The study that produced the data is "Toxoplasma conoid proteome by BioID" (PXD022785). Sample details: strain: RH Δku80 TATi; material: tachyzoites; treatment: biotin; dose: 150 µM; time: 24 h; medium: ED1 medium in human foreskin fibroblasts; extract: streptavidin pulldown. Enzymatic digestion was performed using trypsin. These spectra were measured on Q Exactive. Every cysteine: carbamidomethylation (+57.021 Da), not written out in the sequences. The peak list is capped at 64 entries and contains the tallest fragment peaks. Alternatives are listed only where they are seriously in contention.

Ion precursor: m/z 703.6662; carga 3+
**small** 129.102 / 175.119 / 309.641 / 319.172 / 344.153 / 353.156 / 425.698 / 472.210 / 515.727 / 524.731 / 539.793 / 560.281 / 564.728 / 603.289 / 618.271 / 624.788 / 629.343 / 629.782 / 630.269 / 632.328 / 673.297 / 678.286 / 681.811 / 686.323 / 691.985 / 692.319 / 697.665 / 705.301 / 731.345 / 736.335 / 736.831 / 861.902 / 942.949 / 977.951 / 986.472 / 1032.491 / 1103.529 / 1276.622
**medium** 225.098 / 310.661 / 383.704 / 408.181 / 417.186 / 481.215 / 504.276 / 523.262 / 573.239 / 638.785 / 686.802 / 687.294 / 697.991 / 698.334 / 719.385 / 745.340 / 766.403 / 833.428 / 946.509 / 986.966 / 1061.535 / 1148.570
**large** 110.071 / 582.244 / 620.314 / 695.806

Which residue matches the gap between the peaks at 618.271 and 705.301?
Here the gap is 87.030, a match for serine (S) with its residue mass of 87.032.

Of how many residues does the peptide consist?
It contains 20 residues.

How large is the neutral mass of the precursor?
2107.977 Da; that is (m/z − 1.00728) times 3.

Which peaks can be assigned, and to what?
175.12 -> y1 +R, 319.17 -> y3 +SG, 523.26 -> y5 +GF, 620.31 -> y6 +P, 310.66 -> y6(2+), 719.39 -> y7 +V, 833.43 -> y8 +N, 946.51 -> y9 +L, 1061.54 -> y10 +D, 1148.57 -> y11 +S, 1276.62 -> y12 +Q, 942.95 -> y18(2+), 986.47 -> y19(2+) +S, 225.10 -> b2 +HS, 481.22 -> b5 +AAN, 618.27 -> b6 +H, 309.64 -> b6(2+), 705.30 -> b7 +S, 353.16 -> b7(2+), 417.19 -> b8(2+) +Q, 524.73 -> b10(2+) +QS, 582.24 -> b11(2+) +D, 638.79 -> b12(2+) +L, 695.81 -> b13(2+) +N, 745.34 -> b14(2+) +V, 603.29 -> y6-NH3, 977.95 -> y19-NH3(2+), 687.29 -> b7-H2O, 344.15 -> b7-H2O(2+), 408.18 -> b8-H2O(2+), 472.21 -> b9-H2O(2+), 515.73 -> b10-H2O(2+), 573.24 -> b11-H2O(2+), 629.78 -> b12-H2O(2+), 630.27 -> b12-NH3(2+), 686.80 -> b13-H2O(2+), 736.34 -> b14-H2O(2+), 736.83 -> b14-NH3(2+), 697.67 -> precursor-H2O(3+), 697.99 -> precursor-NH3(3+), 110.07 -> imm(H), 986.97 -> y19(2+)+i

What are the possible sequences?
HSAANHSQQSDLNVPGFSGR
P(correct): 99%
Could also be: none close

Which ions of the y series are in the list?
y1, y3, y5, y6, y7, y8, y9, y10, y11, y12, y18 and y19.

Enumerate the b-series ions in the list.
b2, b5, b6, b7, b8, b10, b11, b12, b13 and b14.

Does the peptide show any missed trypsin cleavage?
Zero.

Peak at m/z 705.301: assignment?
m/z 705.301 is labelled b7, which refers to the first 7 residues (HSAANHS), charge 1+.